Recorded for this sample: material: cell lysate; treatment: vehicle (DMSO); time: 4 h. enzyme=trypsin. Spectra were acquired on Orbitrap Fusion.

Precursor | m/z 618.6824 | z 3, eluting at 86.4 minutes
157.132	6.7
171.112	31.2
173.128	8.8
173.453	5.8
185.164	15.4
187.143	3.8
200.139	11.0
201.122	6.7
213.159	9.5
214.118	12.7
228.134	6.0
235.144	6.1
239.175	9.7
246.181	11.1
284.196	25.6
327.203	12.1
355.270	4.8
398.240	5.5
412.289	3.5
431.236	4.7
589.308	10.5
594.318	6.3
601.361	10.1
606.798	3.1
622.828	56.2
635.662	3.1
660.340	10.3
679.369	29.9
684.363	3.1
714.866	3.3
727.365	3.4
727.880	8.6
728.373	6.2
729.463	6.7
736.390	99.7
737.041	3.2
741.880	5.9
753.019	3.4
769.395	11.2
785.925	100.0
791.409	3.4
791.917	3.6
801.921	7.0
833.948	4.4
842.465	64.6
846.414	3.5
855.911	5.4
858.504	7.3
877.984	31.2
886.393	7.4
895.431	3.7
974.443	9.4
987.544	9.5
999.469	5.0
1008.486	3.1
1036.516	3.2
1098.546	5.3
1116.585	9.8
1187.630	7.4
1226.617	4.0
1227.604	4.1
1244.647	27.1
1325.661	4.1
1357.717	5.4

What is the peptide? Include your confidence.
VAIVNIGAEEEKGNALVK
How sure: 0.99
Also possible: none close

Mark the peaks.
mz,ion
246.181,y2
601.361,y6
729.463,y7
858.504,y8
987.544,y9
1116.585,y10
1187.630,y11
594.318,y11²⁺
1244.647,y12
622.828,y12²⁺
679.369,y13²⁺
736.390,y14²⁺
785.925,y15²⁺
842.465,y16²⁺
877.984,y17²⁺
171.112,b2
284.196,b3
412.289,y4-H2O
727.880,y14-NH3²⁺
833.948,y16-NH3²⁺
185.164,IV-CO internal
200.139,NI-CO internal
213.159,IV internal
214.118,VN internal
228.134,NI internal
327.203,IVN internal
398.240,AIVN internal